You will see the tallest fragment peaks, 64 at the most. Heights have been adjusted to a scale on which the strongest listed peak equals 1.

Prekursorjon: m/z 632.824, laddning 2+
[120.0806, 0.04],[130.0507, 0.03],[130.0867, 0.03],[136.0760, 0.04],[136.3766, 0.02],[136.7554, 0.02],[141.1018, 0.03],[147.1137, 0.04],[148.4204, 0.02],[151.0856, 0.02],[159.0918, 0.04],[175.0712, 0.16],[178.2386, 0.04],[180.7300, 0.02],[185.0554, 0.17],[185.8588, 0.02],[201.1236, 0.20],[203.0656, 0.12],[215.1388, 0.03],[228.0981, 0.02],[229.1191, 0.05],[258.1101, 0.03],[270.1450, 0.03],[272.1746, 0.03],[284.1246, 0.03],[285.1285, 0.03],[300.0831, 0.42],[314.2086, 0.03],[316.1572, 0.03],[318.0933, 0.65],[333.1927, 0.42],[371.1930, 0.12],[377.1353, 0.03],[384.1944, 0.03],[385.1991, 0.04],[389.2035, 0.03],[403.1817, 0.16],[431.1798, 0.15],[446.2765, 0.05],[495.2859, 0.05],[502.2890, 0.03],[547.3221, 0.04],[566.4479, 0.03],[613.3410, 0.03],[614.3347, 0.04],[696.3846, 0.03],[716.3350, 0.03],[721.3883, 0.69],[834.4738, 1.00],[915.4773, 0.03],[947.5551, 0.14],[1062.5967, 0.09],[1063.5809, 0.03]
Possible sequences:
  DSDILSSTIWK: 0.99
Explained intensity: 81%; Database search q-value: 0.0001; Species: Trichoplusia ni; Precursor neutral mass: 1263.633 Da; Order not shown by the fragments: D1-S2
Fragment ions: 130.0867 (y1-NH3) | 147.1137 (y1) | 159.0918 (imm(W)) | 175.0712 (a2) | 185.0554 (b2-H2O) | 201.1236 (internal LS) | 203.0656 (b2) | 215.1388 (internal TI) | 229.1191 (internal DI) | 300.0831 (b3-H2O) | 314.2086 (internal ILS) | 318.0933 (b3) | 333.1927 (y2) | 389.2035 (internal LSST) | 403.1817 (a4) | 431.1798 (b4) | 446.2765 (y3) | 547.3221 (y4) | 721.3883 (y6) | 834.4738 (y7) | 947.5551 (y8)

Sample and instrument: The study covers Spodoptera frugiperda and Trichoplusia ni. Experimental condition: strain: High Five; material: cells; extract: tryptic peptides, high pH reversed-phase prefractionated; method: MaxQuant Andromeda peak list, HCD FTMS. Protein cleavage by trypsin. The peak lists were processed by MaxQuant, which moves fragments of known charge to their 1+ m/z.